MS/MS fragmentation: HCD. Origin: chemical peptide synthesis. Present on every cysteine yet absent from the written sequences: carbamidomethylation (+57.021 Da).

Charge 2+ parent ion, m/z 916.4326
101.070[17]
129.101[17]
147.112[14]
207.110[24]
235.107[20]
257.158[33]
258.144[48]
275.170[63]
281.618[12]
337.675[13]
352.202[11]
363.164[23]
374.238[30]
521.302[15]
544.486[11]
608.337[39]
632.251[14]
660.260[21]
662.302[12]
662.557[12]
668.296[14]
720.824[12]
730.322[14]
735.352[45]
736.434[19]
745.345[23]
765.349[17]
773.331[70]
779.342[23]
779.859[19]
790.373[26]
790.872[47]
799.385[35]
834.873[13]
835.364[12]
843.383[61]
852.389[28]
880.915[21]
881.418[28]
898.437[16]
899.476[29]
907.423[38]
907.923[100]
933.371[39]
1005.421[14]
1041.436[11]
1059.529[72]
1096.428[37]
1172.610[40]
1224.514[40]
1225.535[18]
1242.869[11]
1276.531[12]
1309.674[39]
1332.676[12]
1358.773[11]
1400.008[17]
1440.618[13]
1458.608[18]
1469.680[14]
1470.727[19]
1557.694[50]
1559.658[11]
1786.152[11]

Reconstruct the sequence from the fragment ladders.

Neutral precursor mass: 1830.851 Da, from m/z 916.4326 at charge 2+.

y ladder as read from the C-terminus, with water plus a proton (19.018) as the base:
y1 147.112: +128.094 = K
y2 275.170: +128.058 = Q
y3 374.238: +99.068 = V
y4 521.302: +147.064 = F
y5 608.337: +87.035 = S
y6 736.434: +128.097 = K
y8 1059.529: +323.095 = a gap consistent with C(+57.02) + Y
y9 1172.610: +113.081 = L/I
y10 1309.674: +137.064 = H
Gap from the last y ion to MH+: 522.18 = an open gap

Take a proton (1.007) as the start and read the b series from the N-terminus:
b2 235.107: +234.100 = a gap consistent with A + Y, or F + S, or H + P
b3 363.164: +128.057 = Q
b5 660.260: +297.096 = a gap consistent with C(+57.02) + H
b6 773.331: +113.071 = L/I
b7 933.371: +160.040 = C(+57.02)
b8 1096.428: +163.057 = Y
b9 1224.514: +128.086 = K
b11 1458.608: +234.094 = a gap consistent with A + Y, or F + S, or H + P
b12 1557.694: +99.086 = V
From the last b ion up to MH+ less water: 256.15 = a gap consistent with K + Q

b 363.164 plus y 1309.674 differs from the neutral mass plus two protons by 160.03 = C(+57.02)

That gives [234.100]QCHLCYKSFVQK; these steps do not settle the rest. Each L may be isoleucine.

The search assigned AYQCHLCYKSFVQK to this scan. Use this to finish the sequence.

234.100: AY, 234.100 by calculation
Calculated mass 1830.855 Da; observed 1830.851 Da.

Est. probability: 0.99
Peak labels: imm(Q) (101.070); y1-H2O (129.101); y1 (147.112); a2 (207.110); b2 (235.107); y2-H2O (257.158); y2-NH3 (258.144); y2 (275.170); b3 (363.164); y3 (374.238); y4 (521.302); y5 (608.337); b5 (660.260); b11-H2O(2+) (720.824); y11(2+) (735.352); y6 (736.434); a6 (745.345); b6 (773.331); b12(2+) (779.342); y12-H2O(2+) (790.373); y12-NH3(2+) (790.872); y12(2+) (799.385); b13-NH3(2+) (834.873); b13(2+) (843.383); y13(2+) (880.915); y13(2+) M+1 (881.418); parent-H2O(2+) (907.423); parent-NH3(2+) (907.923); b7 (933.371); y8 (1059.529); b8 (1096.428); y9 (1172.610); b9 (1224.514); y10 (1309.674); b11-H2O (1440.618); b11 (1458.608); y11 (1469.680); b12 (1557.694)